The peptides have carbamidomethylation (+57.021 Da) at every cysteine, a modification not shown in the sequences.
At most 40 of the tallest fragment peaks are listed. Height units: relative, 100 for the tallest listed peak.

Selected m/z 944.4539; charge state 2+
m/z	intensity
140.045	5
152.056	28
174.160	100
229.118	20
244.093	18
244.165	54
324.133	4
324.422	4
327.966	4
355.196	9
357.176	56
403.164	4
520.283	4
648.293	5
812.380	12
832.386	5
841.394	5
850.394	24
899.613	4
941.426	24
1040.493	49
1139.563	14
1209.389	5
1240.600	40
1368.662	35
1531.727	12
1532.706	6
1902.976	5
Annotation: 229.118 [b_2]; 244.093 [internal DQ]; 244.165 [y_2]; 355.196 [y_3-H2O]; 357.176 [b_3]; 648.293 [b_5]; 812.380 [y_6]; 941.426 [y_7]; 1040.493 [y_8]; 1139.563 [y_9]; 1240.600 [y_10]; 1368.662 [y_11]; 1531.727 [y_12]
Interpretation: LDQYQTVVEYEFEPK (high)
Modifications: none
Chemical formula: C87H126N18O29
Calculated monoisotopic mass: 1886.8938 Da
Precursor error: -0.3 ppm
Share of listed intensity explained: 62%
Bond coverage: 9 of 14
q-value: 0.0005
Species: Caenorhabditis elegans
Observed mass: 1886.893 Da
Residues whose order the peaks leave open: L1-D2, Y10-E13, P14-K15

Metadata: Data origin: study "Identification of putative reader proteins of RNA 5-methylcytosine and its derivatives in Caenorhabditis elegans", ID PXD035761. Sample origin: Caenorhabditis elegans. RNA pulldown study to find proteins that read 5-methylcytosine (m5C) and its oxidised derivatives (hm5C, hm5Cm, f5C) in C. elegans. Biotinylated RNA baits carrying modified cytosines in single-strand, double-strand and loop contexts were incubated with whole-worm lysates from gravid adults, with beads-only and unmodified-C baits as controls, in biological triplicate. Whole-worm lysate pulldown with biotinylated modified RNA baits; TCEP reduction, iodoacetamide alkylation, Lys-C/trypsin digestion, C18 desalting; nano RP-LC (50 cm EASY-Spray C18, 4 h gradient) on Q Exactive, DDA top-15 HCD; MaxQuant, iBAQ. The sample: material: whole worm lysate, RNA bait pulldown; time: gravid adult; medium: NGM plates with E. coli HB101. Protein cleavage by trypsin. Recorded on Q Exactive. Fragment m/z values are singly charged equivalents where a charge could be assigned, and as recorded otherwise.